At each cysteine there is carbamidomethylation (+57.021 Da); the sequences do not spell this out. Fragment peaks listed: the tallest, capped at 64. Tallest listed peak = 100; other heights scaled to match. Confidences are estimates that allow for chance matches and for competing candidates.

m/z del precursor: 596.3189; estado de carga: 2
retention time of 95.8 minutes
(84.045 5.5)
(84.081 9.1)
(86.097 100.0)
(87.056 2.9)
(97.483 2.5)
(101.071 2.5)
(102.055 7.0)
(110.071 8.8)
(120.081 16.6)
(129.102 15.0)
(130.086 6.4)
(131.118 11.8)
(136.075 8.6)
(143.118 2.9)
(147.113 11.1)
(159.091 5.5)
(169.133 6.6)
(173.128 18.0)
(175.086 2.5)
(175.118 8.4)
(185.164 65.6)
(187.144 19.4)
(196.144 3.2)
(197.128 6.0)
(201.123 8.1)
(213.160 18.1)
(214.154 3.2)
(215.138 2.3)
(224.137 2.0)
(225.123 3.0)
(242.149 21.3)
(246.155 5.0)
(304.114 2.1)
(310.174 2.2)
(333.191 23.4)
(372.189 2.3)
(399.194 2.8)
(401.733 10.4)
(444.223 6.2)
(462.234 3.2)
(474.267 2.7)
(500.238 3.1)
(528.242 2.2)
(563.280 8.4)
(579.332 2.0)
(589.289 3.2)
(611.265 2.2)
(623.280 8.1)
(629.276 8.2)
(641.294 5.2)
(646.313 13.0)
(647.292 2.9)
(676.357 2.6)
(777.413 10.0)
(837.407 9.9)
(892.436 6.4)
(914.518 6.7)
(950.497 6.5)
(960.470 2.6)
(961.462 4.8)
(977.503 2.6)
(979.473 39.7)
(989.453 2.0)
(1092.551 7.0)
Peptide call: VLSDTLTEWK
How sure: 99%
Calculated mass: 1190.6183 Da; Precursor neutral mass: 1190.623 Da; Residues the ladder does not order: T5-L6
Explained peaks:
(84.045 5.5) imm E-H2O
(84.081 9.1) imm K-NH3
(86.097 100.0) imm L/I
(87.056 2.9) ?
(97.483 2.5) ?
(101.071 2.5) ?
(102.055 7.0) imm E
(110.071 8.8) ?
(120.081 16.6) ?
(129.102 15.0) y1-H2O
(130.086 6.4) y1-NH3
(131.118 11.8) ?
(136.075 8.6) ?
(143.118 2.9) ?
(147.113 11.1) y1
(159.091 5.5) imm W
(169.133 6.6) ?
(173.128 18.0) LS-CO internal
(175.086 2.5) ?
(175.118 8.4) ?
(185.164 65.6) a2
(187.144 19.4) TL-CO internal
(196.144 3.2) ?
(197.128 6.0) TL-H2O internal
(201.123 8.1) LS internal
(213.160 18.1) b2
(214.154 3.2) ?
(215.138 2.3) TL internal
(224.137 2.0) ?
(225.123 3.0) ?
(242.149 21.3) ?
(246.155 5.0) ?
(304.114 2.1) SDT internal
(310.174 2.2) ?
(333.191 23.4) y2
(372.189 2.3) ?
(399.194 2.8) ?
(401.733 10.4) ?
(444.223 6.2) y3-H2O
(462.234 3.2) y3
(474.267 2.7) ?
(500.238 3.1) ?
(528.242 2.2) ?
(563.280 8.4) y4
(579.332 2.0) ?
(589.289 3.2) ?
(611.265 2.2) ?
(623.280 8.1) ?
(629.276 8.2) ?
(641.294 5.2) ?
(646.313 13.0) ?
(647.292 2.9) ?
(676.357 2.6) ?
(777.413 10.0) y6
(837.407 9.9) ?
(892.436 6.4) y7
(914.518 6.7) ?
(950.497 6.5) ?
(960.470 2.6) ?
(961.462 4.8) y8-H2O
(977.503 2.6) ?
(979.473 39.7) y8
(989.453 2.0) ?
(1092.551 7.0) y9
Probable second peptide in the scan: NQNINLENSLGDVEAR (3+), giving y1 175.118, y2 246.155, y4 474.267, y5 589.289, y6 646.313, y9 960.470

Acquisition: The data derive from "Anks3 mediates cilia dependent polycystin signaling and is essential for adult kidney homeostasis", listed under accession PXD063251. Sample from Mus musculus. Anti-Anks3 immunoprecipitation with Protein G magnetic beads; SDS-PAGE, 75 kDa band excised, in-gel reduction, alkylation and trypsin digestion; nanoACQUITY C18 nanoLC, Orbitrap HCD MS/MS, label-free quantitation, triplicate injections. Experimental condition: strain: Pkd1 flox/flox; Pax8rtTA; TetOCre; material: primary kidney cell culture; extract: anti-Anks3 immunoprecipitate, 75 kDa gel band. Digest: trypsin. Instrument: Q Exactive Plus.